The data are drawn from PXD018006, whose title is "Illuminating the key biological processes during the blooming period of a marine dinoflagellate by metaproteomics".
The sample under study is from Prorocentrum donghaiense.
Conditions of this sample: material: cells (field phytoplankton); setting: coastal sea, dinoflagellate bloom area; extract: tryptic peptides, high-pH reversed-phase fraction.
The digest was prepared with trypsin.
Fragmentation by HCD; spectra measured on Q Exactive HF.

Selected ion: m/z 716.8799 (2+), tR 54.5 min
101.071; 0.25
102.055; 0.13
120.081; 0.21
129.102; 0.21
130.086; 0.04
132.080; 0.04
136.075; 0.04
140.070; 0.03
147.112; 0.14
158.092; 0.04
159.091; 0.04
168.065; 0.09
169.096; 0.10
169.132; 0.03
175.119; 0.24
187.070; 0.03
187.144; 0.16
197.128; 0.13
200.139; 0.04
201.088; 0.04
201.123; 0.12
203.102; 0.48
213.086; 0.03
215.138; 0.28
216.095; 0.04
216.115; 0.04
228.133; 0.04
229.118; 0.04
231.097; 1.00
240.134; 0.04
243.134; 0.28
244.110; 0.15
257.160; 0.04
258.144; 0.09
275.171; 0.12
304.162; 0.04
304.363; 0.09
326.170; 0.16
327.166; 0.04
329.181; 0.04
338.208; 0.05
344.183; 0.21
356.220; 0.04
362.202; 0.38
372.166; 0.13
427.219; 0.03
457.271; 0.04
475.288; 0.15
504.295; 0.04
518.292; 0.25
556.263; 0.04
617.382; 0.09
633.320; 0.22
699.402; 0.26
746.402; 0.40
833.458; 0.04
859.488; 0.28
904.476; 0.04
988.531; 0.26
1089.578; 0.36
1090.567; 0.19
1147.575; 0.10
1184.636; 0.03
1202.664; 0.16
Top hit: TELTEIIDTLER
Reliability: near certain
Mods: none; Chemical formula: C61H105N15O24; Calculated mass: 1431.7457 Da; Error: -0.3 ppm; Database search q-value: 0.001; Neutral mass: 1431.745 Da
Fragment matches: E immonium 102.055, y1-NH3 158.092, y1 175.119, internal LT-CO 187.144, internal LT-H2O 197.128, internal ID-CO 201.123, a2 203.102, b2-H2O 213.086, internal LT 215.138, internal ID 229.118, b2 231.097, internal EL 243.134, y2 304.162, b3-H2O 326.170, internal EII-H2O 338.208, b3 344.183, internal EII 356.220, b4-H2O 427.219, y4 518.292, b5-H2O 556.263, y5 633.320, y6 746.402, y7 859.488, y8 988.531, y9 1089.578, y10 1202.664